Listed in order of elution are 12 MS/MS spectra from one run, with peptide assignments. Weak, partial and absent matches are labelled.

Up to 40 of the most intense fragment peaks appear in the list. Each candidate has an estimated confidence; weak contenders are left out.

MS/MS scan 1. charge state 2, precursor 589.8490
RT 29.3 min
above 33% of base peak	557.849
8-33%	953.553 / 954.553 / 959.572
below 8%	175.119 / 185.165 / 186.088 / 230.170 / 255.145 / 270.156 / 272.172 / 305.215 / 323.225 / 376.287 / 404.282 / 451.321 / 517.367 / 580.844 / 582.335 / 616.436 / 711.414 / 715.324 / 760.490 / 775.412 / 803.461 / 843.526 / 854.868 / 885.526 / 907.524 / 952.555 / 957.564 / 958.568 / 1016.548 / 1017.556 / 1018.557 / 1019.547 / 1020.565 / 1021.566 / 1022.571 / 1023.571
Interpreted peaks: 175.119 -> y1 | 255.145 -> y2-NH3 | 272.172 -> y2 | 305.215 -> tag ion | 376.287 -> a1 | 404.282 -> b1 | 517.367 -> b2 | 557.849 -> p-CH4SO^2+ | 580.844 -> p-H2O^2+ | 616.436 -> b3 | 711.414 -> y7-CH4SO | 760.490 -> b5 | 775.412 -> y7 | 843.526 -> b6-CH4SO | 907.524 -> b6
Assignment: [TMTpro]-VLVGSM[Oxidation]PR [90%]
Calculated mass: 1177.6814 Da | Protein match: Malate dehydrogenase, cytoplasmic (Mdh1, P14152) | Termini: one end was not made by the enzyme

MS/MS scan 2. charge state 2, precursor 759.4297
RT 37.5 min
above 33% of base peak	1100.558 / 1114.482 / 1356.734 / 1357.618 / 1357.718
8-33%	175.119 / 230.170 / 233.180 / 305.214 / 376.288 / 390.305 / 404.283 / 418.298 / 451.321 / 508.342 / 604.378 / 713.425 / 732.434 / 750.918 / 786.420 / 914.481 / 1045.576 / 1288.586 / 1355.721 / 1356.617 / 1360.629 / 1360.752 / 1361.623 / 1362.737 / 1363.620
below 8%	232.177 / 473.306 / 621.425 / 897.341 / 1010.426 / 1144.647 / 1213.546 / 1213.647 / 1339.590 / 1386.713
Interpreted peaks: 175.119 -> y1 | 305.214 -> tag ion | 390.305 -> a1 | 418.298 -> b1 | 604.378 -> b2 | 732.434 -> b3 | 750.918 -> p-NH3^2+ | 786.420 -> y7 | 914.481 -> y8 | 1045.576 -> b6 | 1100.558 -> y9 | 1144.647 -> b7
Assignment: [TMTpro]-LWQGQQVQAR [99%]
Calculated mass: 1516.8435 Da | Protein match: Guanylate cyclase soluble subunit alpha-2 (Gucy1a2, F8VQK3) | Termini: one end was not made by the enzyme

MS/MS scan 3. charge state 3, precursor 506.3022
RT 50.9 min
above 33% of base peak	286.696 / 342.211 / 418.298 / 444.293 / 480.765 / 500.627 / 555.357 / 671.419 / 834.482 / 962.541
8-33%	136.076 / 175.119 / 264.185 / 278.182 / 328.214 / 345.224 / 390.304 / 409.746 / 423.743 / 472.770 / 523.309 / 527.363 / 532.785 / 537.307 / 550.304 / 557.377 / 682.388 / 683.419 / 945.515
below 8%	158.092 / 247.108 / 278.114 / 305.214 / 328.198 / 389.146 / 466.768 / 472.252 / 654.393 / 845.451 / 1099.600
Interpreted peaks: 136.076 -> Imm-Y | 158.092 -> y1-NH3 | 175.119 -> y1 | 278.114 -> internal YN | 278.182 -> b2^2+ | 305.214 -> tag ion | 328.198 -> y3-NH3 | 342.211 -> b3^2+ | 345.224 -> y3 | 390.304 -> a1 | 418.298 -> b1 | 423.743 -> b4^2+ | 444.293 -> y4 | 472.252 -> b5-NH3^2+ | 480.765 -> b5^2+ | 500.627 -> p-NH3^3+ | 527.363 -> a2 | 537.307 -> b6^2+ | 550.304 -> y9^2+ | 555.357 -> b2 | 557.377 -> y5 | 654.393 -> y6-NH3 | 671.419 -> y6 | 683.419 -> b3 | 834.482 -> y7 | 945.515 -> y8-NH3 | 962.541 -> y8 | 1099.600 -> y9
Assignment: [TMTpro]-LHQYNIVGLR [99%]
Calculated mass: 1515.8846 Da | Protein match: Methylcrotonoyl-CoA carboxylase subunit alpha, mitochondrial (Mccc1, Q99MR8) | Termini: one end was not made by the enzyme

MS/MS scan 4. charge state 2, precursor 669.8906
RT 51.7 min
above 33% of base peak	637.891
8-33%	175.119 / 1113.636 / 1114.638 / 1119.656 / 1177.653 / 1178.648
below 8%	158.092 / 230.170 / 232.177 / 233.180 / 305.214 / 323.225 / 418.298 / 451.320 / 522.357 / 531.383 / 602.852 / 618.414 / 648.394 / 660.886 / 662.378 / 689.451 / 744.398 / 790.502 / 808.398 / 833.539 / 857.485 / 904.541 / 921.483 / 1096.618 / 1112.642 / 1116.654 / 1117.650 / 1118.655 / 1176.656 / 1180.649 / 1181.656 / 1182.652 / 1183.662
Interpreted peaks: 158.092 -> y1-NH3 | 175.119 -> y1 | 305.214 -> tag ion | 418.298 -> b1 | 531.383 -> b2 | 618.414 -> b3 | 637.891 -> p-CH4SO^2+ | 660.886 -> p-H2O^2+ | 689.451 -> b4 | 744.398 -> y7-CH4SO | 790.502 -> b5 | 808.398 -> y7 | 857.485 -> y8-CH4SO | 904.541 -> b6 | 921.483 -> y8
Assignment: [TMTpro]-LLSATNM[Oxidation]LR [90%]
Calculated mass: 1337.7662 Da | Protein match: Isocitrate dehydrogenase [NAD] subunit, mitochondrial (Idh3b, Q91VA7) | Termini: one end was not made by the enzyme

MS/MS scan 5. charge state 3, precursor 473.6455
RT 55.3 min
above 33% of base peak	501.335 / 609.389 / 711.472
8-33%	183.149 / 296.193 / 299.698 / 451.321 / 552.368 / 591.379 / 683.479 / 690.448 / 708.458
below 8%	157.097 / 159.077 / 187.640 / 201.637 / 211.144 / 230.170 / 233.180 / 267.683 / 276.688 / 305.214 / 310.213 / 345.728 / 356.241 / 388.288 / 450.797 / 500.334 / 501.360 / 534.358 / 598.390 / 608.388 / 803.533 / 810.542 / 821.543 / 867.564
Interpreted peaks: 157.097 -> internal VG | 159.077 -> internal GT | 183.149 -> internal PI-CO | 211.144 -> internal PI | 267.683 -> y2-H2O^2+ | 276.688 -> y2^2+ | 296.193 -> y3-H2O^2+ | 305.214 -> tag ion | 310.213 -> internal VPI | 345.728 -> y4-H2O^2+ | 450.797 -> y6-H2O^2+ | 451.321 -> y1 | 500.334 -> y7-H2O^2+ | 501.335 -> b2 | 534.358 -> y2-H2O | 552.368 -> y2 | 591.379 -> y3-H2O | 598.390 -> b3 | 609.389 -> y3 | 683.479 -> a4 | 690.448 -> y4-H2O | 708.458 -> y4 | 711.472 -> b4 | 803.533 -> y5-H2O | 810.542 -> b5 | 821.543 -> y5 | 867.564 -> b6
Assignment: [TMTpro]-PVPIVGTK[TMTpro] [99%]
Calculated mass: 1417.9154 Da | Protein match: Saccharopine dehydrogenase-like oxidoreductase (Sccpdh, Q8R127)

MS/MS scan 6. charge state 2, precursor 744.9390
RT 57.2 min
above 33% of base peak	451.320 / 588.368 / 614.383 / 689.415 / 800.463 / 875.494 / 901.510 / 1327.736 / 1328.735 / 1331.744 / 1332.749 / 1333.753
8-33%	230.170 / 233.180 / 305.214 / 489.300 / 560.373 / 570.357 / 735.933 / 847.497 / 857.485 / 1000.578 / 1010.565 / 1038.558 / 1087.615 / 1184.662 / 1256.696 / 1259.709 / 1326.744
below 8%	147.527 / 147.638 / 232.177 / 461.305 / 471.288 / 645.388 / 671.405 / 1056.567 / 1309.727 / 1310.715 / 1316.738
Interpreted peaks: 305.214 -> tag ion | 451.320 -> y1 | 461.305 -> a2 | 471.288 -> b2-H2O | 489.300 -> b2 | 560.373 -> a3 | 570.357 -> b3-H2O | 588.368 -> b3 | 614.383 -> y2 | 671.405 -> b4-H2O | 689.415 -> b4 | 735.933 -> p-H2O^2+ | 800.463 -> y3 | 847.497 -> a5 | 857.485 -> b5-H2O | 875.494 -> b5 | 901.510 -> y4 | 1000.578 -> y5 | 1010.565 -> a6 | 1038.558 -> b6 | 1087.615 -> y6
Assignment: [TMTpro]-PSVTWYK[TMTpro] [99%]
Calculated mass: 1487.8633 Da | Protein match: Interleukin-1 receptor accessory protein (Il1rap, Q61730)

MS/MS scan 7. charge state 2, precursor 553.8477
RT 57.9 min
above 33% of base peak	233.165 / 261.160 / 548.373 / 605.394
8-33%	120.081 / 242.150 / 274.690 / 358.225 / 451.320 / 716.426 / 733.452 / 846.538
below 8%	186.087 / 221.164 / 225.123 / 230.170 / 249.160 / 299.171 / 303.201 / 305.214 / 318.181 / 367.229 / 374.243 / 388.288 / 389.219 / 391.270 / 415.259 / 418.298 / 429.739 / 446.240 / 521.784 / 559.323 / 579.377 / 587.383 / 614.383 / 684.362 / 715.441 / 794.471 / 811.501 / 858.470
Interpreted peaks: 120.081 -> Imm-F | 186.087 -> internal QG | 233.165 -> a2 | 242.150 -> internal LQ | 261.160 -> b2 | 299.171 -> internal LQG | 305.214 -> tag ion | 367.229 -> y4^2+ | 374.243 -> b3 | 389.219 -> internal FLQ | 415.259 -> y5-NH3^2+ | 446.240 -> internal FLQG | 451.320 -> y1 | 548.373 -> y2 | 559.323 -> b5 | 587.383 -> y3-H2O | 605.394 -> y3 | 715.441 -> y4-H2O | 716.426 -> y4-NH3 | 733.452 -> y4 | 846.538 -> y5
Assignment: LFLQGPK[TMTpro] [99%]
Calculated mass: 1105.6820 Da

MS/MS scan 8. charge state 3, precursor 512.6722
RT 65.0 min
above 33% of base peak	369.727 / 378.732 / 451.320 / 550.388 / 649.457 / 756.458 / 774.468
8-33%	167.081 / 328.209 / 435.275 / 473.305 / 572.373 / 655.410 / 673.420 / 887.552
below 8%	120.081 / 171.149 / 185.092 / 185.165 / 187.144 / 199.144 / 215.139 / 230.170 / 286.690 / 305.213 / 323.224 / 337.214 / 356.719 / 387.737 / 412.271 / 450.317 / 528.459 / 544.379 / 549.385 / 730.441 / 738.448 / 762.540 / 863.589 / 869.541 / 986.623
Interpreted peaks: 171.149 -> internal VV-CO | 187.144 -> internal TL-CO | 199.144 -> internal VV | 215.139 -> internal TL | 305.213 -> tag ion | 451.320 -> y1 | 473.305 -> b2 | 544.379 -> a3 | 550.388 -> y2 | 572.373 -> b3 | 649.457 -> y3 | 655.410 -> b4-H2O | 673.420 -> b4 | 756.458 -> b5-H2O | 762.540 -> y4 | 774.468 -> b5 | 863.589 -> y5 | 869.541 -> b6-H2O | 887.552 -> b6 | 986.623 -> b7
Assignment: [TMTpro]-PAVTTLVVK[TMTpro] [99%]
Calculated mass: 1534.9944 Da | Protein match: Host cell factor 1 (Hcfc1, Q61191)

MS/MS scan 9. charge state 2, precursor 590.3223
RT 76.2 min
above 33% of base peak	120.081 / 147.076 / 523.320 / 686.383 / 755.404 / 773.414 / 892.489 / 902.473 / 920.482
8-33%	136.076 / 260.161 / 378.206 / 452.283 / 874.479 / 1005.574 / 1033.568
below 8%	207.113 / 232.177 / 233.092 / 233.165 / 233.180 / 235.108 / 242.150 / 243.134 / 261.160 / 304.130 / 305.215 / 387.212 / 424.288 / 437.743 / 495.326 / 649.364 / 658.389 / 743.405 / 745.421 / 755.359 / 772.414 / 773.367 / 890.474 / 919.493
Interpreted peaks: 120.081 -> Imm-F | 136.076 -> Imm-Y | 147.076 -> y1 | 207.113 -> internal AY-CO | 233.165 -> internal FL-CO | 235.108 -> internal AY | 242.150 -> y2-H2O | 243.134 -> y2-NH3 | 260.161 -> y2 | 261.160 -> internal FL | 305.215 -> tag ion | 424.288 -> a1 | 452.283 -> b1 | 495.326 -> a2 | 523.320 -> b2 | 658.389 -> a3 | 686.383 -> b3 | 745.421 -> a4 | 755.404 -> b4-H2O | 773.414 -> b4 | 892.489 -> a5 | 902.473 -> b5-H2O | 920.482 -> b5 | 1005.574 -> a6 | 1033.568 -> b6
Assignment: [TMTpro]-FAYSFLQ [99%]
Calculated mass: 1178.6297 Da | Protein match: Ryanodine receptor 2 (Ryr2, E9Q401) | Termini: one end was not made by the enzyme

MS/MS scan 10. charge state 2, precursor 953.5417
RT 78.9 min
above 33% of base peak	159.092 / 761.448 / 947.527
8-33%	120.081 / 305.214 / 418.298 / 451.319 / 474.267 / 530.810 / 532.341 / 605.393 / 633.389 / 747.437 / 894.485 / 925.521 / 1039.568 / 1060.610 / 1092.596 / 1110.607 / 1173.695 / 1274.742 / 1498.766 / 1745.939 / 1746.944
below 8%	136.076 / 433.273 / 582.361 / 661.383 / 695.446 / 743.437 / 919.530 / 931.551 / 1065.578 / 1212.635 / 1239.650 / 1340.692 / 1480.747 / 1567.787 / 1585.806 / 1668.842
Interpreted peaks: 120.081 -> Imm-F | 305.214 -> tag ion | 433.273 -> b1 | 451.319 -> y1 | 582.361 -> y2 | 633.389 -> a3 | 661.383 -> b3 | 695.446 -> y3
Assignment: [TMTpro]-QLDFQQFLMK[TMTpro] [70%]

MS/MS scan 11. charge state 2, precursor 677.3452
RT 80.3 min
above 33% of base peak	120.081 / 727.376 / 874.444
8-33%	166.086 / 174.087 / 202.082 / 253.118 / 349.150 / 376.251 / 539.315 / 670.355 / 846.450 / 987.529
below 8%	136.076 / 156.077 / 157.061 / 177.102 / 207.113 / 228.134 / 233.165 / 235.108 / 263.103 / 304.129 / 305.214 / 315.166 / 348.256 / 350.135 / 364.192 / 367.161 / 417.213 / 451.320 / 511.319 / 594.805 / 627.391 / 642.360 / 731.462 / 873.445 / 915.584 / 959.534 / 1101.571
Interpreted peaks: 120.081 -> Imm-F | 136.076 -> Imm-Y | 166.086 -> y1 | 174.087 -> internal NS-CO | 202.082 -> internal NS | 228.134 -> internal IN | 235.108 -> y2-H2O | 253.118 -> y2 | 305.214 -> tag ion | 315.166 -> internal INS | 348.256 -> a1 | 349.150 -> y3-H2O | 350.135 -> y3-NH3 | 367.161 -> y3 | 376.251 -> b1 | 511.319 -> a2 | 539.315 -> b2 | 642.360 -> a3 | 670.355 -> b3 | 727.376 -> b4 | 846.450 -> a5 | 874.444 -> b5 | 959.534 -> a6 | 987.529 -> b6 | 1101.571 -> b7
Assignment: [TMTpro]-AYMGFINSF [99%]
Calculated mass: 1352.6759 Da | Protein match: Mesoderm-specific transcript protein (Mest, Q07646) | Termini: one end was not made by the enzyme

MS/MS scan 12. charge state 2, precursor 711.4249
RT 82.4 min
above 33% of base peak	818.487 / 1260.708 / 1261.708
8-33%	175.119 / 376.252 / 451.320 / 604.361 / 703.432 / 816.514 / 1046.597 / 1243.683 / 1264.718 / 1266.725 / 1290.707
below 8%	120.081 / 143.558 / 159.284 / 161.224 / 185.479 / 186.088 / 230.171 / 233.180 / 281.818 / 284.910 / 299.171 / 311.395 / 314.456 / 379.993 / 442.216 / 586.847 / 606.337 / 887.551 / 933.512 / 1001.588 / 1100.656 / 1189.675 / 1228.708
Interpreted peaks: 120.081 -> Imm-F | 175.119 -> y1 | 299.171 -> internal LAN | 376.252 -> b1 | 604.361 -> b3 | 606.337 -> y5 | 703.432 -> b4 | 816.514 -> b5 | 818.487 -> y7 | 887.551 -> b6 | 933.512 -> y8 | 1001.588 -> b7 | 1046.597 -> y9 | 1100.656 -> b8
Assignment: [TMTpro]-ALDVLANVFR [99%]
Calculated mass: 1420.8363 Da | Protein match: Transportin-2 (Tnpo2, Q99LG2) | Termini: one end was not made by the enzyme

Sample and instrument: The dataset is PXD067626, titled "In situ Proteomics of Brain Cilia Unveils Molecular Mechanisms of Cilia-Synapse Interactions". The sample was taken from Mus musculus. The sample: extract: streptavidin-enriched biotinylated proteins; fraction: fraction 10. For digestion, trypsin was used. Fragmentation: HCD.